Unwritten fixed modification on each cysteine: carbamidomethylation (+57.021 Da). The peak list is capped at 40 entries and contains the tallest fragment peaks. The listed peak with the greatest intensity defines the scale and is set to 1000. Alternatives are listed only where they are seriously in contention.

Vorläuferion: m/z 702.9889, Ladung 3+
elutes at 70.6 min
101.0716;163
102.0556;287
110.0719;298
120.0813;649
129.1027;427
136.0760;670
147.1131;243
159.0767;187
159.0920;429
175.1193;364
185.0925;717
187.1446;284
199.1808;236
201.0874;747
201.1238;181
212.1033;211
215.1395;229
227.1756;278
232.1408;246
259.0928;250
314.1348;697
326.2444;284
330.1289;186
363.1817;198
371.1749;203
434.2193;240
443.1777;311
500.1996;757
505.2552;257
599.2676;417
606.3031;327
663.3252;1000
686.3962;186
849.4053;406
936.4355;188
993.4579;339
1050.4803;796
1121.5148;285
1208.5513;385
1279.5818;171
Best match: [+42.0106]-AAEEGVASAASAGGSWGTAAMGR
ID confidence: confident
Mass error: +0.6 ppm
Share of listed intensity explained: 69%
Bond coverage: 19 of 22
Protein match: Spatacsin (SPG11, Q96JI7)
Species: Homo sapiens
Order not fixed by the main ion series: A1-A2, A7-A9
Peak identities:
101.0716;163 [?]
102.0556;287 [immonium E]
110.0719;298 [?]
120.0813;649 [?]
129.1027;427 [?]
136.0760;670 [?]
147.1131;243 [?]
159.0767;187 [int AS]
159.0920;429 [immonium W]
175.1193;364 [y1+]
185.0925;717 [b2+]
187.1446;284 [?]
199.1808;236 [?]
201.0874;747 [int AE]
201.1238;181 [?]
212.1033;211 [?]
215.1395;229 [?]
227.1756;278 [?]
232.1408;246 [y2+]
259.0928;250 [int EE]
314.1348;697 [b3+]
326.2444;284 [?]
330.1289;186 [int AEE]
363.1817;198 [y3+]
371.1749;203 [?]
434.2193;240 [y4+]
443.1777;311 [b4+]
500.1996;757 [b5+]
505.2552;257 [y5+]
599.2676;417 [b6+]
606.3031;327 [y6+]
663.3252;1000 [y7+]
686.3962;186 [?]
849.4053;406 [y8+]
936.4355;188 [y9+]
993.4579;339 [y10+]
1050.4803;796 [y11+]
1121.5148;285 [y12+]
1208.5513;385 [y13+]
1279.5818;171 [y14+]

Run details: Organism of origin: Homo sapiens. Conditions of this sample: material: kidney tissue; method: LC-MS/MS, Q Exactive HF. Enzyme: trypsin. MS/MS fragmentation: HCD.